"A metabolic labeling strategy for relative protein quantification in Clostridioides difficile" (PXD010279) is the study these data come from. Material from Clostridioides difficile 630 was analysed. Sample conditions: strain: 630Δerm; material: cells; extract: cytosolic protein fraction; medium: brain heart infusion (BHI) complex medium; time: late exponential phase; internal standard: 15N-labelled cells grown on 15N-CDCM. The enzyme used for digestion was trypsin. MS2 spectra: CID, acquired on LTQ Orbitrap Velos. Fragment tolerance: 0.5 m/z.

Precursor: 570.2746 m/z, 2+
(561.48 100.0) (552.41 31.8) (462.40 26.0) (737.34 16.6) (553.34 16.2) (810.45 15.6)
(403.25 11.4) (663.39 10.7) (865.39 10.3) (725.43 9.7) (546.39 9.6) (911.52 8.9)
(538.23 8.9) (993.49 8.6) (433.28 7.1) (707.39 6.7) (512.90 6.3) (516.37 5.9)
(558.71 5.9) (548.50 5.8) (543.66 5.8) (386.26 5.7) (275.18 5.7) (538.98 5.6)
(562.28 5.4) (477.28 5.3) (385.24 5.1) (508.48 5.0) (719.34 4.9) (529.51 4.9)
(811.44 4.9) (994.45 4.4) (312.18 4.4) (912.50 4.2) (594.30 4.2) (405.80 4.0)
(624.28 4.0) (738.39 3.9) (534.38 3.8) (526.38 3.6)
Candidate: DTLM(ox)M(ox)IQQK, 99%
Calculated mass: 1138.5362 Da
Bonds covered: 8 of 8
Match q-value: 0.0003
Protein: Ribosomal protein uS12 methylthiotransferase RimO (rimO, Q18BJ2)
Neutral mass: 1138.535 Da
Order not shown by the fragments: none
Annotated peaks:
275.18,y2
403.25,y3
516.37,y4
663.39,y5
810.45,y6
405.80,y6^2+
462.40,y7^2+
512.90,y8^2+
477.28,b4
624.28,b5
737.34,b6
865.39,b7
993.49,b8
385.24,y3-18
386.26,y3-17
312.18,b3-18
719.34,b6-18
561.48,precursor-18^2+
738.39,b6 isotope
811.44,y6 isotope
994.45,b8 isotope